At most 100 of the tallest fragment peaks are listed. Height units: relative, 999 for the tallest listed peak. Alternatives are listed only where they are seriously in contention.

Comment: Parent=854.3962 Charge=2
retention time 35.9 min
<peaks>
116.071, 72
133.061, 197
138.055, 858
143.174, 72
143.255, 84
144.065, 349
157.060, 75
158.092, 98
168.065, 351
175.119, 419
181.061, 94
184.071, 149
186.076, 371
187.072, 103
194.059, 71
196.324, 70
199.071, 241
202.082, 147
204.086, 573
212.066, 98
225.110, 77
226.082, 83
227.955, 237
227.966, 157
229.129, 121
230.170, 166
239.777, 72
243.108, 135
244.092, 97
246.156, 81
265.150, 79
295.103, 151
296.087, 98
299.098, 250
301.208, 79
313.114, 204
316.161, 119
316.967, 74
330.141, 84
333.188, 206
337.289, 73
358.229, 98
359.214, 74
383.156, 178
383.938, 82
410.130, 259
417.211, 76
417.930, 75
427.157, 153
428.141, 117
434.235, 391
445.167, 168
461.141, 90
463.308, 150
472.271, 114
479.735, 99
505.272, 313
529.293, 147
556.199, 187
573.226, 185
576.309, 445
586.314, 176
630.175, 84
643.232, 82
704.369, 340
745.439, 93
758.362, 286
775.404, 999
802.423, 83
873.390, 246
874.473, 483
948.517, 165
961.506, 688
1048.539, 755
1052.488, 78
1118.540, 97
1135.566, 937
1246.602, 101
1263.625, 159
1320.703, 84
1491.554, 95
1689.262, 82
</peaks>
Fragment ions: y(1) +R 175.119; y(2) +A 246.156; y(3) +S 333.188; y(4) +T 434.235; y(5) +A 505.272; y(6) +A 576.309; y(7) +Q 704.369; y(8) +A 775.404; y(9) +V 874.473; y(10) +S 961.506; y(11) +S 1048.539; y(12) +S 1135.566; y(13) +Q 1263.625; b(4) 445.167; b(5) +Q 573.226; y(1)-NH3 158.092; y(2)-NH3 229.129; y(3)-NH3 316.161; y(4)-NH3 417.211; y(12)-NH3 1118.540; y(13)-NH3 1246.602; b(2)-H2O 199.071; b(3)-H2O 313.114; b(4)-H2O 427.157; b(4)-NH3 428.141; b(5)-NH3 556.199; b(6)-NH3 643.232; int SN-H2O 184.071; int SN 202.082; int NQ 243.108; int NQS 330.141
Possible identities:
* (ac)-SSNNQSSSVAQAATSAR (prob. 99%)
Calculated monoisotopic mass: 1706.7820 Da; Precursor mass error: -2.4 ppm; Share of listed intensity explained: 52%; Bond coverage: 13 of 16; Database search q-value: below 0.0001; Protein: Serine/threonine-protein phosphatase 2B catalytic subunit 2 (Pp2B-14D, Q27889); Location: 2-18; Precursor neutral mass: 1706.778 Da

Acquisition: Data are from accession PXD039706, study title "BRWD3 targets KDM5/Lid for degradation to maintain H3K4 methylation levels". The sample was prepared from Drosophila melanogaster. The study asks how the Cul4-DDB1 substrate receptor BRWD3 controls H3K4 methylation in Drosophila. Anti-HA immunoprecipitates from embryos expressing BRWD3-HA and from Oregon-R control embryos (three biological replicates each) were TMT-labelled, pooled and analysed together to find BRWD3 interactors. 18-24 h embryos lysed in NP40 buffer; anti-HA magnetic bead IP; methanol/chloroform precipitation, trypsin digestion, TMT10plex labelling, pooled; MudPIT (C18/SCX) nanoLC-MS/MS with data-dependent HCD on Orbitrap. Conditions of this sample: material: embryos; time: 18-24 h after egg laying; extract: anti-HA immunoprecipitation; mixed conditions: BRWD3-HA IP and Oregon-R control IP, 3 replicates each. Digested with trypsin. Spectra were recorded on Orbitrap Fusion using HCD fragmentation.